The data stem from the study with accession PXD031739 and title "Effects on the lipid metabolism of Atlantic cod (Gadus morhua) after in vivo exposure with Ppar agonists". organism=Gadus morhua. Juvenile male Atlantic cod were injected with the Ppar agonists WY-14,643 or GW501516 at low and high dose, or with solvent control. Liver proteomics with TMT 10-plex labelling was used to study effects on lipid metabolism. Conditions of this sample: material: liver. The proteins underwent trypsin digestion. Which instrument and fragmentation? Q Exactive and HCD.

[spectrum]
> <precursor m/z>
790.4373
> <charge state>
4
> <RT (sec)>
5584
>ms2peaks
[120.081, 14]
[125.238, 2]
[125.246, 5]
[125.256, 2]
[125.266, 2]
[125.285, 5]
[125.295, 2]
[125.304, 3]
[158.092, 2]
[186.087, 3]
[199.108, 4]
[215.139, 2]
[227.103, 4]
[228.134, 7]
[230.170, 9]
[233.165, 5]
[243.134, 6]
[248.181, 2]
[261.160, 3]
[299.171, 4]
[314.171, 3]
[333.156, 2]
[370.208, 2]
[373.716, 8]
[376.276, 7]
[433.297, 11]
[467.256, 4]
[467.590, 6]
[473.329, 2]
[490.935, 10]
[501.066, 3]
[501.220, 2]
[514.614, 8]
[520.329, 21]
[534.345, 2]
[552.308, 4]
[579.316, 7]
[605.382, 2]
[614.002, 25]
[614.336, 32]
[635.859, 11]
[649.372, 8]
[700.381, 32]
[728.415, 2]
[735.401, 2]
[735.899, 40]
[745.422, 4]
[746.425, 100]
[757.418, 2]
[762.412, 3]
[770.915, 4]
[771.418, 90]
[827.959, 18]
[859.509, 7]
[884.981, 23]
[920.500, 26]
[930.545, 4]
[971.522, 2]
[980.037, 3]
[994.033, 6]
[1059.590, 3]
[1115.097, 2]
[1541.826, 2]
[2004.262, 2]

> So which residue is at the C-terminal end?
Lysine [K].

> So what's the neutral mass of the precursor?
By the relation M = (m/z − 1.00728) × 4, M is 3157.720 Da.

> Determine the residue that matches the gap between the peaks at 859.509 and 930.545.
gap=71.036; residue=alanine (A); residue mass=71.037

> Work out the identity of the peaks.
376.28,y1+ +K(tmt)
433.30,y2+ +G
520.33,y3+ +S
649.37,y4+ +E
746.43,y5+ +P
373.72,y5++
859.51,y6+ +L
930.55,y7+ +A
1059.59,y8+ +E
579.32,b10++
635.86,b11++ +I
700.38,b12++ +E
735.90,b13++ +A
1541.83,b14+ +A
771.42,b14++
827.96,b15++ +I
884.98,b16++ +N
920.50,b17++ +A
994.03,b18++ +F
1115.10,b20++ +IE
728.42,y5-H2O+
757.42,b5-NH3+
762.41,b14-H2O++
158.09,internal NA-CO
186.09,internal NA
199.11,internal PE-CO
215.14,internal IE-CO
227.10,internal PE
228.13,internal IN
233.17,internal FI-CO
243.13,internal IE
261.16,internal FI
299.17,internal AIN
314.17,internal AIE
333.16,internal NAF
370.21,internal AAIN
120.08,imm(F)
230.17,tag ion

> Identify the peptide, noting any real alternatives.
(tmt)-SGRPFPSGAAIEAAINAFIEALPESGK(tmt)
Est. probability: 0.99

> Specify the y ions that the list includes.
y1, y2, y3, y4, y5, y6, y7 and y8.

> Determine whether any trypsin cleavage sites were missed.
Count: 0.